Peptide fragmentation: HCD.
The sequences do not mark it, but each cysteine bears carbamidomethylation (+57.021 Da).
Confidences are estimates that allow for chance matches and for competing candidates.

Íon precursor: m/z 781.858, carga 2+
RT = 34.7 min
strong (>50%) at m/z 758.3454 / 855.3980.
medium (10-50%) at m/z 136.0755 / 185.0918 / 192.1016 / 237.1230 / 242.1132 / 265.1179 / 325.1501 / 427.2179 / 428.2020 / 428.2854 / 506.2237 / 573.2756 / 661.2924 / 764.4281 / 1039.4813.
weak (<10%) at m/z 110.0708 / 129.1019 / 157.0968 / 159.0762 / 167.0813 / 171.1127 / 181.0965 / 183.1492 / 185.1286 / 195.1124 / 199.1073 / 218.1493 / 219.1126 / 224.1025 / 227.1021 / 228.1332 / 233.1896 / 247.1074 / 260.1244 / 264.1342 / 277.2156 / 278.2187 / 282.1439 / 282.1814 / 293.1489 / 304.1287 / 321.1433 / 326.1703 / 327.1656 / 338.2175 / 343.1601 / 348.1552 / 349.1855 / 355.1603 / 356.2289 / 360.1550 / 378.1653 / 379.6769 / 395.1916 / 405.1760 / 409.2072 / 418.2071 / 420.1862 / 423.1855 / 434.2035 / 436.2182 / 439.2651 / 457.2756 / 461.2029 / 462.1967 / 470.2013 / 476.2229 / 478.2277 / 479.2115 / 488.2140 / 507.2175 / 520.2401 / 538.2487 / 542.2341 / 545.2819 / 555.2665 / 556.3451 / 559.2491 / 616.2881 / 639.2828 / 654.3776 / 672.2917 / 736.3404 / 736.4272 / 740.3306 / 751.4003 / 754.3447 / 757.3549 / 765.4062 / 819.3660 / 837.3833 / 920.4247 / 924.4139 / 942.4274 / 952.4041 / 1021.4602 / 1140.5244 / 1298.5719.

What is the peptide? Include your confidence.
YTGTTPSPPPGSHYT (confident)

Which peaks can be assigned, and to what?
y8 = 855.40; y7 = 758.35; imm Y = 136.08; a2 = 237.12; y10 = 1039.48; b2 = 265.12; y6 = 661.29; internal-PGS = 242.11; y8^2 = 428.20; internal-PS = 185.09; internal-PPPGSH = 573.28; b5-H2O = 506.22; b2-H2O = 247.11; b3-H2O = 304.13; b4-H2O = 405.18; y9 = 942.43; internal-PGS-H2O = 224.10; y3 = 420.19; y11 = 1140.52; y7^2 = 379.68; b4 = 423.19; internal-TG = 159.08; internal-TGT = 260.12; internal-PGSHY = 542.23; imm H = 110.07; y7-H2O = 740.33; internal-PPGSHY = 639.28; internal-TP = 199.11; internal-PS-CO = 157.10; y10^2 = 520.24; internal-PSP-H2O = 264.13; internal-PPGSH = 476.22; internal-PPPGS = 436.22; y8-H2O = 837.38; internal-PP = 195.11; internal-PPPG = 349.19; y9-H2O = 924.41; y4 = 507.22; internal-PSP = 282.14; internal-PS-H2O = 167.08; internal-TP-H2O = 181.10; a4 = 395.19; internal-TP-CO = 171.11

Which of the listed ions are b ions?
b2 and b4.